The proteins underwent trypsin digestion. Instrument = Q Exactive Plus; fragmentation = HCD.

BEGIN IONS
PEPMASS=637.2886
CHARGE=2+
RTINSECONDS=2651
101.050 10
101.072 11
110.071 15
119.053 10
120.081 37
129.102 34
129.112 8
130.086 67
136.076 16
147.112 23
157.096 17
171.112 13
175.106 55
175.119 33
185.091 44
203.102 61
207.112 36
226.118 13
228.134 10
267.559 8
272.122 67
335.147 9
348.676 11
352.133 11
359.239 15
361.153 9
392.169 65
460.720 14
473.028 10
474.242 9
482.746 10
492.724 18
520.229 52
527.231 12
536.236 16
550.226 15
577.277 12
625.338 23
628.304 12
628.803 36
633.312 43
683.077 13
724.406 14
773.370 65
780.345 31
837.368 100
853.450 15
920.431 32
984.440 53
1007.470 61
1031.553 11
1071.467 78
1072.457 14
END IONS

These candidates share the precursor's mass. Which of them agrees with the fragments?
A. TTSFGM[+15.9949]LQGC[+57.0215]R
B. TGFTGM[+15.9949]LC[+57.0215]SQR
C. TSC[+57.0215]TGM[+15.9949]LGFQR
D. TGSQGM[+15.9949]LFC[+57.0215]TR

The answer is A. Matches (b and y ions) = 12 for A, 1 for B, 1 for C and 2 for D.

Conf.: 99%
Fragment ions: 175.12 -> y1, 335.15 -> y2, 392.17 -> y3, 520.23 -> y4, 633.31 -> y5, 780.35 -> y6, 837.37 -> y7, 984.44 -> y8, 492.72 -> y8 2+, 1071.47 -> y9, 536.24 -> y9 2+, 203.10 -> b2, 773.37 -> y7-CH4SO, 460.72 -> y8-CH4SO 2+, 1007.47 -> y9-CH4SO, 527.23 -> y9-H2O 2+, 185.09 -> b2-H2O, 272.12 -> b3-H2O, 175.11 -> a2, 352.13 -> FGM[+15.9949] internal, 101.07 -> Q immonium, 120.08 -> F immonium, 129.11 -> R immonium